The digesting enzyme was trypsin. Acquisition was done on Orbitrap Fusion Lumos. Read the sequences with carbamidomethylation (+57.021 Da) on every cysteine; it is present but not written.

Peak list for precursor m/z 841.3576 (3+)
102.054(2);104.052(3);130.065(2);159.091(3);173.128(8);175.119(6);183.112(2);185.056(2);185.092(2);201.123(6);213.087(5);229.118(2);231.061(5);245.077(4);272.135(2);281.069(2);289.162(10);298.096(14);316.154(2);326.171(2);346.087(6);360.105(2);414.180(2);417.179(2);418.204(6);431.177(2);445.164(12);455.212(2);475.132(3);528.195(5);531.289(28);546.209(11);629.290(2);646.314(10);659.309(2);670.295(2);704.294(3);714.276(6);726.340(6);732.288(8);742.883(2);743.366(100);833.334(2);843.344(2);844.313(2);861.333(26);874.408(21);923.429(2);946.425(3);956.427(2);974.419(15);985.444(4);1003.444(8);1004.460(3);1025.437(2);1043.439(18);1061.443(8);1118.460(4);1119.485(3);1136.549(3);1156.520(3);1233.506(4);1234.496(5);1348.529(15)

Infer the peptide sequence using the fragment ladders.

The neutral mass of the precursor (m/z 841.3576, 3+) is 2521.051 Da.

y ions: C-terminus first, starting mass water plus a proton (19.018):
y1 175.119: +156.101 = R
y2 289.162: +114.043 = N
y3 418.204: +129.042 = E
y4 531.289: +113.085 = L/I
y5 646.314: +115.025 = D
y6 743.366: +97.052 = P
y7 874.408: +131.042 = M
y8 1003.444: +129.036 = E
y10 1233.506: +230.062 = a gap consistent with D + D
y11 1348.529: +115.023 = D
Intact peptide (MH+) less the final y ion: 1173.53 = a gap, left open

We read the b series from the N-terminus, starting from a proton (1.007):
b2 298.096: +297.089 = a mass that would fit C(+57.02) + H
b3 445.164: +147.068 = F
b4 546.209: +101.045 = T
b5 732.288: +186.079 = W
b6 861.333: +129.045 = E
b7 974.419: +113.086 = L/I
b8 1061.443: +87.024 = S

Given the precursor mass, the b ion at 1061.443 and the y ion at 1348.529 break bonds that are 113.09 apart: L/I

Combined: [297.089]FTWELSLD[230.062]EMPDLENR. These steps give only the mass of each gap. L stands for leucine or isoleucine, which have the same mass.

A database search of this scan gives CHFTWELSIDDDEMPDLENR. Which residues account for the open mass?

- C[Carbamidomethyl]H: calculated 297.090, observed 297.089
- DD: calculated 230.054, observed 230.062
The peptide's calculated mass is 2521.053 Da.

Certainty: secure
Interpreted peaks: Imm-E (102.054), Imm-M (104.052), Imm-W (159.091), internal-LS-CO (173.128), y1 (175.119), internal-LS-H2O (183.112), internal-PD-CO (185.092), internal-LS (201.123), internal-PD (213.087), internal-ID (229.118), internal-DD (231.061), internal-DE (245.077), y2-NH3 (272.135), y2 (289.162), b2 (298.096), internal-PDL (326.171), internal-DDD (346.087), internal-DDE (360.105), internal-TWE (417.179), y3 (418.204), internal-SIDD (431.177), b3 (445.164), internal-PDLE (455.212), internal-DDDE (475.132), y4 (531.289), b4 (546.209), y5-NH3 (629.290), y5 (646.314), a5 (704.294), b5-H2O (714.276), y6-NH3 (726.340), b5 (732.288), y6 (743.366), a6 (833.334), b6 (861.333), y7 (874.408), a7 (946.425), b7 (974.419), y8-H2O (985.444), y8 (1003.444), b8-H2O (1043.439), b8 (1061.443), b9-H2O (1156.520), y10 (1233.506), y11 (1348.529)